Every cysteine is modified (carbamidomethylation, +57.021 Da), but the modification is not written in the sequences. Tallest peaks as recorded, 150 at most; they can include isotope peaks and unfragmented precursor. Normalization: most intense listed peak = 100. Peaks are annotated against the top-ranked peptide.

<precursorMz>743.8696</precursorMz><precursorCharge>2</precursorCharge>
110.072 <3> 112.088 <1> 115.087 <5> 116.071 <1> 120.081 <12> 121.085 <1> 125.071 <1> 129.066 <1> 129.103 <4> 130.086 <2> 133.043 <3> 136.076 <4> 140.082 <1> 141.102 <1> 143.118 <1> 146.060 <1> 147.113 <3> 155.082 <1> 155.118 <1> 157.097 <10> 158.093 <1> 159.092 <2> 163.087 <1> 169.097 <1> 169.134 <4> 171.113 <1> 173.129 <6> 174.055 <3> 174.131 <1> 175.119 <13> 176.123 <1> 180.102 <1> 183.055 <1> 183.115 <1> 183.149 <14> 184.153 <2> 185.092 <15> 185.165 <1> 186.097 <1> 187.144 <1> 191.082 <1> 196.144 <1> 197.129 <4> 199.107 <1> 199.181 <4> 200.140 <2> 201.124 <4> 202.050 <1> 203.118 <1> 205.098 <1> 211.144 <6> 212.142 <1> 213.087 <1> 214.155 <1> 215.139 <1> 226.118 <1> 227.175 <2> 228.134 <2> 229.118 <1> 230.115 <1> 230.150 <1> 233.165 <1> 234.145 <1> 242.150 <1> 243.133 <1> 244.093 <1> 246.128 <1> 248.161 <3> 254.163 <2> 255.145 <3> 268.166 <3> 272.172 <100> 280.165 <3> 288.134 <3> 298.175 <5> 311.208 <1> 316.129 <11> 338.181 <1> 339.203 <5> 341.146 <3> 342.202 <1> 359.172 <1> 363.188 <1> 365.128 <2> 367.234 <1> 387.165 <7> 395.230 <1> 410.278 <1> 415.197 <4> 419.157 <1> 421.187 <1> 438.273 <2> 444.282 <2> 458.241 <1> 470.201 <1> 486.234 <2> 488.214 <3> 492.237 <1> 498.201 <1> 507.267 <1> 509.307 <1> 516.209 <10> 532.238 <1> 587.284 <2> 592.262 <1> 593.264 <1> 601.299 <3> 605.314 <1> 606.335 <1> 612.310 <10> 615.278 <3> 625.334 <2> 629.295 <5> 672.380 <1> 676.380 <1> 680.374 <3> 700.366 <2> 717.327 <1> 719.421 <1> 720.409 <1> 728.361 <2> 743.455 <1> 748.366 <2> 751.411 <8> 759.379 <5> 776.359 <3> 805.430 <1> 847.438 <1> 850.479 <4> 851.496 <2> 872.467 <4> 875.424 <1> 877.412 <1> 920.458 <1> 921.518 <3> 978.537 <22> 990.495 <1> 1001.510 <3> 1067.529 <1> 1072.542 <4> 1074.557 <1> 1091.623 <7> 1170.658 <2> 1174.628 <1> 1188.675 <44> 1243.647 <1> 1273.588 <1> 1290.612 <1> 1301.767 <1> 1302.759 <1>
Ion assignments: 112.088 -> imm(R-17); 120.081 -> imm(F); 121.085 -> imm(F) M+1; 158.093 -> y1-17; 159.092 -> imm(W); 169.134 -> a2; 175.119 -> y1; 176.123 -> y1 M+1; 197.129 -> b2; 226.118 -> int PGA; 244.093 -> int GAD; 254.163 -> y2-18; 255.145 -> y2-17; 272.172 -> y2; 341.146 -> int PGAD; 387.165 -> int PW(diox)A; 415.197 -> b3; 419.157 -> int W(diox)AE; 458.241 -> y4; 486.234 -> b4; 516.209 -> int PW(diox)AE; 532.238 -> int W(diox)AEL; 587.284 -> a5; 612.310 -> y6; 615.278 -> b5; 629.295 -> int PW(diox)AEL; 700.366 -> a6; 728.361 -> b6; 759.379 -> y7; 776.359 -> int PW(diox)AELF; 847.438 -> a7; 872.467 -> y8; 875.424 -> b7; 1001.510 -> y9; 1072.542 -> y10; 1273.588 -> y11-17; 1290.612 -> y11
ID: VPW(diox)AELFPGADPR
Confidence in the match: 90%
Formula: C69H99N17O20; Calculated mass: 1485.7252 Da; Precursor error: -0.4 ppm; Bonds covered: 9 of 12; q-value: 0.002; Stretches of unproven order: V1-P2, P8-G9, A10-D11

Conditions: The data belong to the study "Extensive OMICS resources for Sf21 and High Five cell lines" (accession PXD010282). Species listed for the study: Spodoptera frugiperda and Trichoplusia ni. Sample details: strain: Sf21; material: cells; extract: tryptic peptides, high pH reversed-phase prefractionated; method: MaxQuant Andromeda peak list, HCD FTMS. The peptides come from proteins digested with trypsin. The peak lists were processed by MaxQuant, which moves fragments of known charge to their 1+ m/z.